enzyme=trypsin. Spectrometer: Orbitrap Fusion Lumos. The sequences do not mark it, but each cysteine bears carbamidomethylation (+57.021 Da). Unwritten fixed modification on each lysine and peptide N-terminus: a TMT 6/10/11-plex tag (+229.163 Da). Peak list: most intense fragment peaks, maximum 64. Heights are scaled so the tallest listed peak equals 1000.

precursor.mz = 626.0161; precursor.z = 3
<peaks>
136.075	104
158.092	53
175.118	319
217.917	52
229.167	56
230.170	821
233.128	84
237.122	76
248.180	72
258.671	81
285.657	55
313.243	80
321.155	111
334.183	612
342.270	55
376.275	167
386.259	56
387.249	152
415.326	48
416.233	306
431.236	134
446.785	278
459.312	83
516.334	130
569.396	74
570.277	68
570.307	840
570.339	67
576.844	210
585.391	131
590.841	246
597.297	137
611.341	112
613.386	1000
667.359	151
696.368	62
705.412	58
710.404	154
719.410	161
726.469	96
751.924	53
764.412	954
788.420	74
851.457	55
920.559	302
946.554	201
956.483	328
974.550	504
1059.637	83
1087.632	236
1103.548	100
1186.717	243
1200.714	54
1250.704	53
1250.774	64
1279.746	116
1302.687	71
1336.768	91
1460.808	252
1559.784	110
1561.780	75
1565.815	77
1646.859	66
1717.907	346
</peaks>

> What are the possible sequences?
  ADKFPYVGTTYR, probability 99%

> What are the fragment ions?
175.118  y1
597.297  y5
696.368  y6
956.483  y8
1103.548  y9
1460.808  y10
788.420  y11(2+)
416.233  b2
387.249  b3(2+)
920.559  b4
590.841  b6(2+)
1279.746  b7
1336.768  b8
719.410  b9(2+)
851.457  b11(2+)
158.092  y1-NH3
321.155  y2-NH3
710.404  b9-H2O(2+)
136.075  immonium Y
230.170  cleaved tag

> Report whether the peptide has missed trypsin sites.
Missed sites: 1, after K3.

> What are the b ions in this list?
b2, b3, b4, b6, b7, b8, b9 and b11.

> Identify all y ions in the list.
y1, y5, y6, y8, y9, y10 and y11.

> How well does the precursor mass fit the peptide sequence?
Theoretical m/z 626.0172; mass error -1.7 ppm.